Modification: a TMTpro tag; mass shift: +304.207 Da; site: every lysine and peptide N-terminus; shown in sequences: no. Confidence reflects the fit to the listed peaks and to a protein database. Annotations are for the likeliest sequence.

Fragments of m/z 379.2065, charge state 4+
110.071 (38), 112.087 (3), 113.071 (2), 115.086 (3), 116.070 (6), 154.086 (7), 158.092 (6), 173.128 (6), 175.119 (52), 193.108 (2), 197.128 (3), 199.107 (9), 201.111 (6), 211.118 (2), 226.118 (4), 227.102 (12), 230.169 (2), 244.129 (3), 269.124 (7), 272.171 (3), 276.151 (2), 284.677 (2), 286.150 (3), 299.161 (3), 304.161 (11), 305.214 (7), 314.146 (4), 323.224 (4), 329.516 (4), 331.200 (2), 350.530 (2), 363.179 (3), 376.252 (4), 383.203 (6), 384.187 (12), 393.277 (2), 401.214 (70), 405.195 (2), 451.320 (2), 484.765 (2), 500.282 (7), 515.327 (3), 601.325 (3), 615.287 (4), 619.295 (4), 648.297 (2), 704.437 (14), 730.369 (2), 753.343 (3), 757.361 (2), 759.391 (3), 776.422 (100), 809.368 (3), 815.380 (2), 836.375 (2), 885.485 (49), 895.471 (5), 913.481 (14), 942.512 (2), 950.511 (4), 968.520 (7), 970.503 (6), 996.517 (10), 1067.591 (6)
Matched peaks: [(776.422, "b4"), (401.214, "y3"), (175.119, "y1"), (885.485, "a5"), (110.071, "immonium H"), (913.481, "b5"), (227.102, "PE internal"), (384.187, "y3-NH3"), (304.161, "y2"), (996.517, "b6-H2O"), (199.107, "PE-CO internal"), (500.282, "y4"), (305.214, "tag ion"), (201.111, "y3 2+"), (158.092, "y1-NH3"), (383.203, "y3-H2O"), (895.471, "b5-H2O"), (376.252, "b1"), (286.150, "y2-H2O"), (112.087, "immonium R-NH3"), (601.325, "y5"), (759.391, "b4-NH3"), (515.327, "b2-NH3"), (197.128, "VP internal"), (331.200, "b3 2+")]
Candidates, best first:
1. AREDHTVPER 99%
Modifications: only the fixed ones; Error: -0.0 ppm; Explained intensity: 75%; Bonds covered: 8 of 9; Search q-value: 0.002; From protein: Inter-alpha-trypsin inhibitor heavy chain H3 (Itih3, Q61704); Organism: Mus musculus; Measured neutral mass: 1512.797 Da; Order taken from the database: R2-E3

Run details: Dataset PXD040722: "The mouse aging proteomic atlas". The specimen is from Mus musculus. Sample details: strain: C57BL/6J; genotype: wild type; mixed in run: ages 6, 15, 24 and 30 months. Cleaved with trypsin. Mass spectrometer used: Orbitrap Fusion Lumos.